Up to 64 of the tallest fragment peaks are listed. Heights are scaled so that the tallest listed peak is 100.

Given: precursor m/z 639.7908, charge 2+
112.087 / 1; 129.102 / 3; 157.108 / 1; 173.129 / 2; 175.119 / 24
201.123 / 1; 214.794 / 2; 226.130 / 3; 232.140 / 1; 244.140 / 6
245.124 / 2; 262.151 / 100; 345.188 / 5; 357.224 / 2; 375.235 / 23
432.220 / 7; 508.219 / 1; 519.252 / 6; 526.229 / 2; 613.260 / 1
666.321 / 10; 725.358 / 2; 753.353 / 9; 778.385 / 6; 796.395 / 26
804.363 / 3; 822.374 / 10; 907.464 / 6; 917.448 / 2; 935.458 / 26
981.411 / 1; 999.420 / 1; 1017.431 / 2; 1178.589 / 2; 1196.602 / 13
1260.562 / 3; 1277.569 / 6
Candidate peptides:
#1 RSTSSFSC[+47.9847]LSR (90%)
Molecular formula: C49H83N17O21S
Calculated monoisotopic mass: 1277.5670 Da
Precursor mass error: +0.0 ppm
Matched intensity: 66%
Cleavages seen: 9 of 10
From protein: Keratin, type II cytoskeletal 2 epidermal (KRT2, P35908)
Residues: 35-45
Measured neutral mass: 1277.567 Da
Residues the ladder does not order: R1-S2
What each peak is: 175.12 (y1+), 262.15 (y2+), 375.24 (y3+), 526.23 (y4+), 613.26 (y5+), 244.14 (b2+), 345.19 (b3+), 432.22 (b4+), 519.25 (b5+), 666.32 (b6+), 753.35 (b7+), 1017.43 (b9+), 157.11 (y1-H2O+), 245.12 (y2-NH3+), 357.22 (y3-H2O+), 508.22 (y4-H2O+), 226.13 (b2-H2O+), 999.42 (b9-H2O+), 725.36 (a7+), 173.13 (int LS-CO), 201.12 (int LS), 112.09 (imm. R-NH3)

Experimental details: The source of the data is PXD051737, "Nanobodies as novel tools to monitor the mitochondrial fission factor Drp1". Organism: Homo sapiens. The sample: strain: HEK293; material: cell lysate pull-down (bound fraction); extract: nanotrap immunoprecipitation. Protease used: trypsin. Mass spectrometer: Q Exactive HF. Charge deconvolution was applied to those fragments whose charge was readable.